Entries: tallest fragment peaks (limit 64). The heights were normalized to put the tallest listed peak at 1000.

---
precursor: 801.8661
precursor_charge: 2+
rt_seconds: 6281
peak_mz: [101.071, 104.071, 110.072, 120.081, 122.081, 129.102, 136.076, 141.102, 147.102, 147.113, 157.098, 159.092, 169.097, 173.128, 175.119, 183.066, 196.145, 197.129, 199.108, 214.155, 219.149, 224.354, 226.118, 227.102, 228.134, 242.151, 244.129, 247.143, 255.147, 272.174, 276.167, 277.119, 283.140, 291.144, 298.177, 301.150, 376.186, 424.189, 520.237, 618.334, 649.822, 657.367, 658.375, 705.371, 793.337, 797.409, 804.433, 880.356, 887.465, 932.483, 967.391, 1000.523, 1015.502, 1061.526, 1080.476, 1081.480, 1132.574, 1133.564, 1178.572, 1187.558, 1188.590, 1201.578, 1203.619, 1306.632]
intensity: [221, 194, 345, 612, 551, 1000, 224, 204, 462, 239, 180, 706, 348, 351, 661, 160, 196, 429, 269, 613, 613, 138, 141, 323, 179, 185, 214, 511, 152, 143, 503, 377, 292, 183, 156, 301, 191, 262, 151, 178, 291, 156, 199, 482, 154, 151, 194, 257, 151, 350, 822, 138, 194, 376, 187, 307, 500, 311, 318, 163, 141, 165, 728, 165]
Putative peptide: VFEFLSSASDEDTR
How sure: 99%
Mods: none
Precursor error: -2.0 ppm
Matched intensity: 28%
Protein: Nephrocystin 3-like N-terminal domain-containing protein (CHLRE_04g222000v5, A0A2K3DUD7)
Position in protein: 198-211
Protein's organism: Chlamydomonas reinhardtii
Measured neutral mass: 1601.718 Da
Assigned peaks: 120.08 = F immonium | 175.12 = y1 | 219.15 = a2 | 247.14 = b2 | 276.17 = y2 | 376.19 = b3 | 424.19 = int(FEF) | 520.24 = y4 | 618.33 = b5-H2O | 705.37 = b6-H2O | 793.34 = y7 | 880.36 = y8 | 967.39 = y9 | 1080.48 = y10
Another precursor seems to contribute: GVSGVAAEQVSGSLWR (2+), giving 157.10 = b2 | 244.13 = b3 | 301.15 = b4 | 804.43 = y7 | 1132.57 = y10

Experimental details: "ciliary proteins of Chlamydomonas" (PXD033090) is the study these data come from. Organism of origin: Chlamydomonas reinhardtii. The sample: strain: 21gr (CC-1690, mt+); genotype: wild type; material: cilia. The proteins were cleaved with trypsin. Instrument used: Q Exactive HF. Fragmentation used: HCD.